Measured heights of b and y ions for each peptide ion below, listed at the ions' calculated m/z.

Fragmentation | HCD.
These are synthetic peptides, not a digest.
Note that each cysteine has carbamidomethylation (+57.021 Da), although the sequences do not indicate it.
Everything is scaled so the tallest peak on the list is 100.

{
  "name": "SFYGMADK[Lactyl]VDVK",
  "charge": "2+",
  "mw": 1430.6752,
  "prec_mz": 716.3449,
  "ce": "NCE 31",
  "Mz": [1034.519,235.108,846.457,1197.582,775.420,246.181,147.113,361.208,977.497,660.393,398.171,455.193,460.277,599.295,489.252,657.270,772.297,1186.509,972.413,423.732,517.763,1344.650,586.233],
  "h": [100.0,81.8,63.7,55.5,49.8,46.4,37.0,32.9,31.4,27.0,18.2,18.2,16.1,11.2,4.8,3.3,2.5,1.8,1.5,1.1,1.0,0.4,0.3],
  "assignment": ["y9","b2","y7","y10","y6","y2","y1","y3","y8","y5","b3","b4","y4","y10(2+)","y8(2+)","b6","b7","b10","b8","y7(2+)","y9(2+)","y11","b5"]
}

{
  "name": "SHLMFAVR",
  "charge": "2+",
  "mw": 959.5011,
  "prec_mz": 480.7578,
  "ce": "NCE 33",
  "Mz": [736.417,225.098,623.333,338.182,175.119,492.293,437.242,345.224,274.187,469.223,687.328,616.291],
  "h": [100.0,93.3,63.7,26.9,23.9,18.3,12.0,5.1,2.2,1.8,1.8,0.9],
  "assignment": ["y6","b2","y5","b3","y1","y4","y7(2+)","y3","y2","b4","b6","b5"]
}

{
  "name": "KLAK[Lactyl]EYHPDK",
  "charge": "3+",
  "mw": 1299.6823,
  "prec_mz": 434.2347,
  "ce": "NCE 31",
  "Mz": [147.113,359.193,330.161,496.251,586.801,788.357,262.140,494.740,530.259,577.796,659.315,520.282,242.186,1059.510,988.473,313.223,805.445,471.756,513.340,248.629,394.682],
  "h": [100.0,54.9,30.1,23.9,20.1,17.7,12.8,10.7,9.6,9.3,8.2,7.4,6.9,5.7,5.1,3.6,2.6,2.5,2.5,1.7,0.5],
  "assignment": ["y1","y3","y5(2+)","y4","y9(2+)","y6","y2","y7(2+)","y8(2+)","b9(2+)","y5","b8(2+)","b2","y8","y7","b3","b6","b7(2+)","b4","y4(2+)","y6(2+)"]
}

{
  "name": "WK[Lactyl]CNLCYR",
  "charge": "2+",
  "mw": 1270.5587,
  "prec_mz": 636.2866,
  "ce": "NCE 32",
  "Mz": [175.119,387.203,338.182,547.233,774.360,661.276],
  "h": [100.0,49.1,23.5,8.6,1.0,0.7],
  "assignment": ["y1","b2","y2","b3","b5","b4"]
}

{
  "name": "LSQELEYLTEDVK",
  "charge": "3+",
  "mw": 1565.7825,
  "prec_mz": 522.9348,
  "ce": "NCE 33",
  "Mz": [591.298,704.383,246.181,458.225,147.113,867.446,361.208,490.251,700.351,201.123,571.309,329.182,863.415,996.488,296.153,1109.573],
  "h": [100.0,47.0,46.4,30.9,30.2,25.7,18.1,15.1,10.8,10.1,10.1,6.7,6.5,4.6,3.2,2.5],
  "assignment": ["y5","y6","y2","b4","y1","y7","y3","y4","b6","b2","b5","b3","b7","y8","y5(2+)","y9"]
}

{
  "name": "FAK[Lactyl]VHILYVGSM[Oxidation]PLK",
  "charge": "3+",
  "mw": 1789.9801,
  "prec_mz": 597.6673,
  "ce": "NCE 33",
  "Mz": [655.356,648.339,328.182,357.250,822.463,147.113,910.470,747.407,768.440,881.524,419.229,384.724,1023.554,786.945,1044.588,219.113,260.197,637.352,1136.638,572.332,518.297,504.285,591.317,522.797],
  "h": [100.0,91.5,68.9,68.4,65.7,57.0,53.3,47.7,45.9,40.4,38.1,37.0,35.7,29.7,29.3,27.2,21.9,19.8,19.3,10.3,9.0,8.4,7.0,6.0],
  "assignment": ["b5","y6","b5(2+)","y3","y14(2+)","y1","y8","y7","b6","b7","b3","b6(2+)","y9","y13(2+)","b8","b2","y2","y11(2+)","y10","b9(2+)","b4","y4","y5","b8(2+)"]
}

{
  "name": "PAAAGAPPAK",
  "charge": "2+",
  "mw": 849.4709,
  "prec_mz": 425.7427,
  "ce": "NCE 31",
  "Mz": [633.336,147.113,412.255,169.097,682.388,611.351,240.134,753.425,218.150,439.230,704.373,315.203,311.171,540.314,242.150,483.293,536.283],
  "h": [100.0,91.6,44.6,44.2,40.2,30.4,23.9,13.2,9.8,9.5,8.7,8.5,6.8,5.4,2.8,1.6,1.1],
  "assignment": ["b8","y1","y4","b2","y8","y7","b3","y9","y2","b6","b9","y3","b4","y6","y5(2+)","y5","b7"]
}

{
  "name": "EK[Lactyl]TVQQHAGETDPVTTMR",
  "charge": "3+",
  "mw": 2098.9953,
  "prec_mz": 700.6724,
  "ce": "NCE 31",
  "Mz": [704.376,352.692,508.255,885.926,330.166,835.402,1177.552,1106.515,175.119,819.403,657.809,462.233,607.323,920.451,785.868,407.207,431.214,1314.611,410.205,847.405,923.458,526.262,721.838,304.165,497.751,306.159,994.495,460.729,985.984,658.341,1396.634,204.107,1442.669,590.783],
  "h": [100.0,42.3,36.9,34.5,30.7,21.5,19.7,19.2,16.6,14.3,14.2,14.1,11.3,10.7,10.4,9.4,7.3,7.1,5.4,5.0,3.4,3.2,2.9,2.7,2.5,2.4,2.1,1.9,1.7,1.5,1.5,0.9,0.6,0.4],
  "assignment": ["y6","y6(2+)","y4","y16(2+)","b2","y15(2+)","y11","y10","y1","y7","y12(2+)","b7(2+)","y5","y8","y14(2+)","y3","b3","y12","y7(2+)","b15(2+)","b7","b9(2+)","y13(2+)","y5(2+)","b8(2+)","y2","b8","y8(2+)","y17(2+)","b5","b12","y3(2+)","y13","b10(2+)"]
}

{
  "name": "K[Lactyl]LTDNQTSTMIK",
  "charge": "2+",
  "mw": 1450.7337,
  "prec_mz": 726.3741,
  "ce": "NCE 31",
  "Mz": [1138.541,314.207,147.113,1037.493,415.255,922.466,1251.625,680.365,579.317,492.285,260.197,873.431,808.423,391.237,530.282,772.384,644.325,340.686,461.737],
  "h": [100.0,45.6,29.2,28.0,23.8,16.0,15.6,12.9,12.4,12.1,10.9,10.6,9.4,6.9,5.5,4.3,4.0,1.3,0.3],
  "assignment": ["y10","b2","y1","y9","b3","y8","y11","y6","y5","y4","y2","b7","y7","y3","b4","b6","b5","y6(2+)","y8(2+)"]
}

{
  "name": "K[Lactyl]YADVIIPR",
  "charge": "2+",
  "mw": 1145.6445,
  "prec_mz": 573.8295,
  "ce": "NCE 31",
  "Mz": [783.472,272.172,946.536,712.435,597.408,364.187,498.340,385.256,175.119,435.224,550.251,649.319,762.403,875.487,392.240],
  "h": [100.0,40.7,33.8,33.1,29.3,18.4,18.2,16.4,16.0,15.7,5.9,3.7,1.9,1.3,0.3],
  "assignment": ["y7","y2","y8","y6","y5","b2","y4","y3","y1","b3","b4","b5","b6","b7","y7(2+)"]
}

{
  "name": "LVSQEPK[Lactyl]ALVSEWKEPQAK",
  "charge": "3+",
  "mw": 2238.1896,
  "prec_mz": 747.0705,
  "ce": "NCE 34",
  "Mz": [854.462,841.959,443.261,1102.553,213.160,1201.621,1385.742,1314.705,147.113,886.478,700.399,1682.911,218.150,1015.521,427.735,572.304,925.499,793.433,693.375,300.192,1014.026,906.481,657.856,1585.858],
  "h": [100.0,88.8,61.1,51.0,36.2,32.5,24.0,20.5,19.8,16.8,15.9,15.7,14.2,13.8,13.3,12.1,9.3,9.3,9.0,6.5,6.5,6.1,5.2,4.8],
  "assignment": ["b7","y14(2+)","y4","y9","b2","y10","y12","y11","y1","y7","y6","y14","y2","y8","b7(2+)","y5","b8","y13(2+)","y12(2+)","b3","y17(2+)","y15(2+)","y11(2+)","y13"]
}

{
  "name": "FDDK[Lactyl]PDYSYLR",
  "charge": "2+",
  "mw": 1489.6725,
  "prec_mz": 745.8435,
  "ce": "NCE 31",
  "Mz": [913.441,701.362,175.119,263.103,378.130,578.246,557.282,1228.584,1113.557,816.389,1343.611,457.224,451.266,538.298,288.203,953.389,520.714],
  "h": [100.0,26.6,23.3,13.2,10.3,10.0,8.1,7.0,7.0,6.8,4.3,4.3,4.2,3.5,3.0,0.6,0.2],
  "assignment": ["y7","y5","y1","b2","b3","b4","y8(2+)","y9","y8","y6","y10","y7(2+)","y3","y4","y2","b7","b8(2+)"]
}